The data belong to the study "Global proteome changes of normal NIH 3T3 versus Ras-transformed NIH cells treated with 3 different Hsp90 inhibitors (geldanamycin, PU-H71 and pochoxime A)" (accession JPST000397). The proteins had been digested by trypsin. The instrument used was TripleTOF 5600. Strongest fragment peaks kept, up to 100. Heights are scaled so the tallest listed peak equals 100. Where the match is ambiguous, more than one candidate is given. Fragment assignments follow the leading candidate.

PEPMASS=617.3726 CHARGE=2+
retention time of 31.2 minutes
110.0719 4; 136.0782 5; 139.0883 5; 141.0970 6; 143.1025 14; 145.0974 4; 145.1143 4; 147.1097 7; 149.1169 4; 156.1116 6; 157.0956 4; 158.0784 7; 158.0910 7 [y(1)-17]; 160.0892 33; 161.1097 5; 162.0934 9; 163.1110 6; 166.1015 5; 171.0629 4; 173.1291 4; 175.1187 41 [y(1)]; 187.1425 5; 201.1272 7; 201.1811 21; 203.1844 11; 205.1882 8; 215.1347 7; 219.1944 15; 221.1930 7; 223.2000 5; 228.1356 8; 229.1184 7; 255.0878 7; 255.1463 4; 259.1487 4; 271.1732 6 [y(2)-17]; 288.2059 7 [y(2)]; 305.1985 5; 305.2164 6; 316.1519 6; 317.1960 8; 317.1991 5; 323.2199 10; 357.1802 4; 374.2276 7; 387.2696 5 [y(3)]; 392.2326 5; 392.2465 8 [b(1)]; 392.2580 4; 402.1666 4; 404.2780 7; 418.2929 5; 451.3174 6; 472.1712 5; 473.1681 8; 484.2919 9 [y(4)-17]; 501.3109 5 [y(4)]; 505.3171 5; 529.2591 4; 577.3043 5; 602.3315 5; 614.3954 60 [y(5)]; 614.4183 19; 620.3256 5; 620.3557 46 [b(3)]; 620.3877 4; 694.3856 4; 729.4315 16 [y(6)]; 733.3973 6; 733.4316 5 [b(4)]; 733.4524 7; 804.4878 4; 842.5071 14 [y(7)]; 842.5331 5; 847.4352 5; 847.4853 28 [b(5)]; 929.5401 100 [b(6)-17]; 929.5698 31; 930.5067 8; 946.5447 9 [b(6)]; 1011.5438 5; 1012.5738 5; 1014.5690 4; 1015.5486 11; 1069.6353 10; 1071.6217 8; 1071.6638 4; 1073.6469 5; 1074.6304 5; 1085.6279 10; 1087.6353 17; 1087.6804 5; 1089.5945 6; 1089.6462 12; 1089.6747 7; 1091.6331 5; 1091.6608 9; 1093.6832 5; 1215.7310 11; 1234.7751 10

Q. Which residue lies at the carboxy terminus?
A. That is arginine (R).

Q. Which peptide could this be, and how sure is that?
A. [iTRAQ8plex]-SLDINVLR (99%)

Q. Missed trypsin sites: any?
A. It has none.

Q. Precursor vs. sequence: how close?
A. Against the calculated m/z of 617.3770, the error is -7.2 ppm.

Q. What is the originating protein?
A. Stromal membrane-associated protein 2 (Smap2, Q7TN29), residues 127 to 134.